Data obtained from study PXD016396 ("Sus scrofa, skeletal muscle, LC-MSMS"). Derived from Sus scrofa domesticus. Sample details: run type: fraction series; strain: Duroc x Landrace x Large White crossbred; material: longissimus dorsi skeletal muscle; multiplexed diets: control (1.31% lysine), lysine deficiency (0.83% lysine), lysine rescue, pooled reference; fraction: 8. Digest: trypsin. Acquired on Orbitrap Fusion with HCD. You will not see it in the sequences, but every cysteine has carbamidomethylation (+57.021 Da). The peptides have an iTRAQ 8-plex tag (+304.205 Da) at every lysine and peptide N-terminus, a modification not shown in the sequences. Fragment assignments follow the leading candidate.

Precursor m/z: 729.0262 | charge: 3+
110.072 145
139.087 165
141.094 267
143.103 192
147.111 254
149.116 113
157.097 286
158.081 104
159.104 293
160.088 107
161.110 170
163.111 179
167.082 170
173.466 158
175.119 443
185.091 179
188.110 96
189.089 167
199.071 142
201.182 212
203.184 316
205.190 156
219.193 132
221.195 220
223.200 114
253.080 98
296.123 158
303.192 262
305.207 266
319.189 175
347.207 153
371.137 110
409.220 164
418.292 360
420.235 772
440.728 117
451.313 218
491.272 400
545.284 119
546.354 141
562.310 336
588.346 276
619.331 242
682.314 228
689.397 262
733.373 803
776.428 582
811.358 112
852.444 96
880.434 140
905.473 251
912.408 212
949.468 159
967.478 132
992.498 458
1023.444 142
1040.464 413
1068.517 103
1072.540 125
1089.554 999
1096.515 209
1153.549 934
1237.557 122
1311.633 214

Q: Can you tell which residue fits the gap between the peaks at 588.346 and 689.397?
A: Observed difference: 101.051. Matching residue: threonine (T). Residue mass: 101.048.

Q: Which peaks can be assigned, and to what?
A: 157.10 [internal-PS-CO], 167.08 [internal-PS-H2O], 175.12 [y1], 185.09 [internal-PS], 347.21 [y3], 420.24 [b1], 491.27 [b2], 545.28 [y11²⁺], 562.31 [b3], 588.35 [y6], 619.33 [b4], 689.40 [y7], 733.37 [b5], 776.43 [y8], 880.43 [b6], 905.47 [y9], 949.47 [b7-H2O], 967.48 [b7], 992.50 [y10], 1072.54 [y11-NH3], 1089.55 [y11], 1096.52 [b8]

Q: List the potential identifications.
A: N(+0.98)AAGNFSEPSESTGAITAR
ID confidence: near certain, 99%

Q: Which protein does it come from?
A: Titin (A0A480SN35), residues 19456 to 19474 (shared; other genes: 19).

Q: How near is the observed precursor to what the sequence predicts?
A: Against the calculated m/z of 729.0273, the error is -1.5 ppm.

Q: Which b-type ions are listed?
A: b1, b2, b3, b4, b5, b6, b7 and b8.